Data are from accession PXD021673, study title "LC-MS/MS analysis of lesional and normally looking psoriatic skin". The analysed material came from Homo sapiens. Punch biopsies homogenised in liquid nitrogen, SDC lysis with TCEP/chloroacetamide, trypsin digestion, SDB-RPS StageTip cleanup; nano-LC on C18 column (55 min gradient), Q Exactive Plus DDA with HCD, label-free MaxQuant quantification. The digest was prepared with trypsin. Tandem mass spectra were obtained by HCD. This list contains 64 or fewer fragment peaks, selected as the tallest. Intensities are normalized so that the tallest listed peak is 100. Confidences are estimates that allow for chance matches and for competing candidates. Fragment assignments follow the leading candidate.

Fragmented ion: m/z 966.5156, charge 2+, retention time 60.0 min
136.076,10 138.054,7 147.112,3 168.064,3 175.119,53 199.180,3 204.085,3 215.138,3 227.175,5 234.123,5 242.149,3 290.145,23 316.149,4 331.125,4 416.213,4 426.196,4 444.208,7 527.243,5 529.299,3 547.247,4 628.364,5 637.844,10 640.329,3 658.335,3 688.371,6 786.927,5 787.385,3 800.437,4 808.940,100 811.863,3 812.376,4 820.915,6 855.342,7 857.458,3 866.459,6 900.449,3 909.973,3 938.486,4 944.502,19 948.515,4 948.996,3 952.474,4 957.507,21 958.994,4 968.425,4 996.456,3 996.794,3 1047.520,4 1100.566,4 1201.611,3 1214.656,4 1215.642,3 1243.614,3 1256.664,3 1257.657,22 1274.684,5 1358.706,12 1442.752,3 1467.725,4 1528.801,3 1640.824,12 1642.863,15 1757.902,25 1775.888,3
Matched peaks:
m/z 175.119: y1+
m/z 215.138: int IT
m/z 242.149: int AGI
m/z 290.145: y2+
m/z 316.149: b3+
m/z 331.125: int SDAG
m/z 416.213: a5+
m/z 426.196: b5-H2O+
m/z 444.208: b5+
m/z 547.247: y4+
m/z 637.844: y10++
m/z 640.329: b7-H2O+
m/z 658.335: b7+
m/z 688.371: y11++
m/z 808.940: y14++
m/z 866.459: y15++
m/z 900.449: y7-NH3+
m/z 909.973: y16++
m/z 957.507: p-H2O++
m/z 1047.520: y8-NH3+
m/z 1256.664: y10-H2O+
m/z 1257.657: y10-NH3+
m/z 1274.684: y10+
m/z 1358.706: y11-NH3+
m/z 1528.801: y13-NH3+
m/z 1642.863: b15+
m/z 1757.902: b16+
Proposed sequence: LSDAGITPLFLTRQEDR, 0.99
Mods: none | Precursor mass error: +2.8 ppm | Cleavages seen: 9 of 16 | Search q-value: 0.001